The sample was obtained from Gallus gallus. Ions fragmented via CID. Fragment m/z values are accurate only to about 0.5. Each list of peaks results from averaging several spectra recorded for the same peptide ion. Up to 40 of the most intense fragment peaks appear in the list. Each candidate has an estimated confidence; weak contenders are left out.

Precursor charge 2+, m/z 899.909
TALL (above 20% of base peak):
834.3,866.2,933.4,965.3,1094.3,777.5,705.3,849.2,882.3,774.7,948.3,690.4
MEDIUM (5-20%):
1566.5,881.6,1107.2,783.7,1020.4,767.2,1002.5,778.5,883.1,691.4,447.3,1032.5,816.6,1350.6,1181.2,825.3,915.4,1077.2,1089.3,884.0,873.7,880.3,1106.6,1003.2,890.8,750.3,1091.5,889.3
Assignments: 447.3: y4, 705.3: y7 +SNG, 834.3: y8 +E, 933.4: y9 +V, 1032.5: y10 +V, 767.2: b6, 866.2: b7 +V, 965.3: b8 +V, 1094.3: b9 +E, 1566.5: b14, 915.4: y9-H2O, 750.3: b6-NH3, 849.2: b7-NH3, 948.3: b8-NH3, 890.8: p-H2O²⁺
Shortlist: {"C[+57.0215]NFC[+57.0215]NAVVESNGTLTL": "90%"}
Mods: carbamidomethylation on C1 and carbamidomethylation on C4
Chemical formula: C74H119N21O27S2
Explained intensity: 59%
Protein: Ovomucoid (P01005)
Species: Gallus gallus
Order not fixed by the main ion series: C1-A6, S10-G12, T13-L14, T15-L16